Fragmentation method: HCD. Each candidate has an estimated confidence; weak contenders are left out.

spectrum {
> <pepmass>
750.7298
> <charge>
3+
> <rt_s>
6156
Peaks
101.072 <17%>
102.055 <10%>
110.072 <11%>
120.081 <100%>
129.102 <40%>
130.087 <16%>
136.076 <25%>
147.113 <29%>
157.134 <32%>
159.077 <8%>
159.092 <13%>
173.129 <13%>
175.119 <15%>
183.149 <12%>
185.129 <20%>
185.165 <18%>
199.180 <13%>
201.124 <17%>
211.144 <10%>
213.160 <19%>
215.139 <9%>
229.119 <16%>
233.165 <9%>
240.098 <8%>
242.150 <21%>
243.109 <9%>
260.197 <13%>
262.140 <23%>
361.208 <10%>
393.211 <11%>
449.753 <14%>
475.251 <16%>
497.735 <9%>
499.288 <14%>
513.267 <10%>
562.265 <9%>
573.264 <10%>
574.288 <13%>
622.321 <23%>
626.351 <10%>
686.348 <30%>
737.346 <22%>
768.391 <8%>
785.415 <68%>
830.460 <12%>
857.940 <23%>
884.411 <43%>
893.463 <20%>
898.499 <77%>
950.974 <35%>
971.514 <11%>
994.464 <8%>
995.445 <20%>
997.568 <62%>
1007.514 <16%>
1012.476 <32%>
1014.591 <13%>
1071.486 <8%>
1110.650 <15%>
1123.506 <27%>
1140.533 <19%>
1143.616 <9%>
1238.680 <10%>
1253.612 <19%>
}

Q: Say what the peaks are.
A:
y1 +K	147.113
y2 +D	262.140
y3 +V	361.208
y4 +N	475.251
y5 +F	622.321
y6 +D	737.346
y7 +F	884.411
y8 +Q	1012.476
y9 +Q	1140.533
y10 +L	1253.612
b5	573.264
b6 +I	686.348
b7 +V	785.415
b7++	393.211
b8 +L	898.499
b8++	449.753
b9 +V	997.568
b9++	499.288
b10 +L	1110.650
y1-H2O	129.102
y1-NH3	130.087
y8-H2O	994.464
y8-NH3	995.445
y8-H2O++	497.735
y9-NH3	1123.506
y14-H2O++	830.460
b7-NH3	768.391
int IV-CO	185.165
int IV	213.160
int LQ	242.150
imm Q	101.072
imm E	102.055
imm F	120.081

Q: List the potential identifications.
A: KSNNEIVLVLQQFDFNVDK, probability 0.99

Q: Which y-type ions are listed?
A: y1, y2, y3, y4, y5, y6, y7, y8, y9 and y10.

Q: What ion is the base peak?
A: Peak at m/z 120.081, assigned imm F: the immonium ion of phenylalanine.